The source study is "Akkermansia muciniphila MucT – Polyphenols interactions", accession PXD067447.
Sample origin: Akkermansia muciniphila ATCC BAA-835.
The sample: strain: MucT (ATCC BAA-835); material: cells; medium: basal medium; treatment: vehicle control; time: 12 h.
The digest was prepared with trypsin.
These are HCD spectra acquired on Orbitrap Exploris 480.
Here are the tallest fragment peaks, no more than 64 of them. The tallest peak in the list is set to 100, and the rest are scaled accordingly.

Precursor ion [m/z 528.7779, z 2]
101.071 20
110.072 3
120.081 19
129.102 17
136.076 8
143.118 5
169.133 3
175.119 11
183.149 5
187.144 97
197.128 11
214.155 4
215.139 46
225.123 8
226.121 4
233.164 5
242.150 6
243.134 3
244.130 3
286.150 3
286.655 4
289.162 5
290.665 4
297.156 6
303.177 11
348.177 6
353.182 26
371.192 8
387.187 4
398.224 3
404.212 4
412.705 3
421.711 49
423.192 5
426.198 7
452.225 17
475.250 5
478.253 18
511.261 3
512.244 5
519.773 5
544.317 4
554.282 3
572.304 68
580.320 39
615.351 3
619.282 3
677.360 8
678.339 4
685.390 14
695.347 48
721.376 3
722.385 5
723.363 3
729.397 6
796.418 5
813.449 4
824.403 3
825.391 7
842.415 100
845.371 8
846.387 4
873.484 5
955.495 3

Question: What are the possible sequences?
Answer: TLFDKYNR (99%)

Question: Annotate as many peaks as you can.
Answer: 175.119: y1, 289.162: y2, 452.225: y3, 580.320: y4, 290.665: y4(2+), 695.347: y5, 348.177: y5(2+), 842.415: y6, 421.711: y6(2+), 955.495: y7, 478.253: y7(2+), 215.139: b2, 824.403: y6-18, 825.391: y6-17, 412.705: y6-18(2+), 197.128: b2-18, 187.144: a2, 519.773: precursor-18(2+), 244.130: int(DK), 120.081: imm F, 136.076: imm Y
Another precursor seems to contribute: ELQIPAQEK (2+, m/z 528.29): 243.134: b2, 371.192: b3, 404.212: y3, 475.250: y4, 572.304: y5, 685.390: y6, 813.449: y7